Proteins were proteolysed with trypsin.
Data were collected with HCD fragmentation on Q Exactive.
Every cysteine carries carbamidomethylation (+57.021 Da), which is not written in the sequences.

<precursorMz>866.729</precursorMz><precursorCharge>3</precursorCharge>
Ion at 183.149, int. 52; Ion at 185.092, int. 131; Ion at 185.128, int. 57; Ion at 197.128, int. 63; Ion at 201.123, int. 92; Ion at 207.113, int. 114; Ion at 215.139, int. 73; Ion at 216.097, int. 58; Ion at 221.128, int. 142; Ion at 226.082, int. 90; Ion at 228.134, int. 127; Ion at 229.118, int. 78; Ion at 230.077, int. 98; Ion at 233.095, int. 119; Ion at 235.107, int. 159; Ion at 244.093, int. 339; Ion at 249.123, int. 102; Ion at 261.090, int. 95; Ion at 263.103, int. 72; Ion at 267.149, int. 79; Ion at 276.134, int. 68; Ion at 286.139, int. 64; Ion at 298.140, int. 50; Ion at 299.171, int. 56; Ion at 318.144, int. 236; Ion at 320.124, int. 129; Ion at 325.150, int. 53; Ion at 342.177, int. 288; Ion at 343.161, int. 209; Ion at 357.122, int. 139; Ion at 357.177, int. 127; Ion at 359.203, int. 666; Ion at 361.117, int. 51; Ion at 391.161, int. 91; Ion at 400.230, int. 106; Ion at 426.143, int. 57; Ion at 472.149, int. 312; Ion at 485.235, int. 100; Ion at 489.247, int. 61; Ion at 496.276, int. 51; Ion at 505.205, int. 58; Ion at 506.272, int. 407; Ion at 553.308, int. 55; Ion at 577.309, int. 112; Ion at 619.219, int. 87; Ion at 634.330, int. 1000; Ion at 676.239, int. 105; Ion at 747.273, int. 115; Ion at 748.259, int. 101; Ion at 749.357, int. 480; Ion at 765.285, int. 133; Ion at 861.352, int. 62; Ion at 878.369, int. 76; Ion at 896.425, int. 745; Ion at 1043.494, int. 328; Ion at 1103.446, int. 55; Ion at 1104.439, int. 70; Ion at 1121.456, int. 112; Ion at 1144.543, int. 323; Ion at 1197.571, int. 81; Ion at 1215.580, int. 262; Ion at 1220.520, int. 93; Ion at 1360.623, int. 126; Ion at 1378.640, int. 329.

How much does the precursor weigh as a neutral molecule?
(m/z − 1.00728) × 3 = 2597.165 Da.

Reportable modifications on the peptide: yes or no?
The answer is no.

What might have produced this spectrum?
EMNDFGAINEVYATFFDGAFPSR (99%)

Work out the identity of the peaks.
ion	m/z
int(PS)	185.092
int(AI)	185.128
int(EV-CO)	201.123
int(YA-CO)	207.113
int(NE-CO)	216.097
int(TF-CO)	221.128
int(NE-H2O)	226.082
int(IN)	228.134
int(EV)	229.118
int(ND)	230.077
a2	233.095
int(YA)	235.107
int(NE)	244.093
int(TF)	249.123
b2	261.090
int(DF)	263.103
int(FGA)	276.134
int(AIN)	299.171
int(DFG)	320.124
int(NEV-H2O)	325.150
y3-NH3	342.177
int(NEV)	343.161
b3-H2O	357.122
int(INE)	357.177
y3	359.203
int(MND)	361.117
int(DFGA)	391.161
b4-H2O	472.149
y4-NH3	489.247
y4	506.272
y5	577.309
b5-H2O	619.219
y6	634.330
b6-H2O	676.239
b7-H2O	747.273
b7-NH3	748.259
y7	749.357
b7	765.285
b8-NH3	861.352
b8	878.369
y8	896.425
y9	1043.494
b10-H2O	1103.446
b10-NH3	1104.439
b10	1121.456
y10	1144.543
y11-H2O	1197.571
y11	1215.580
b11	1220.520
y12-H2O	1360.623
y12	1378.640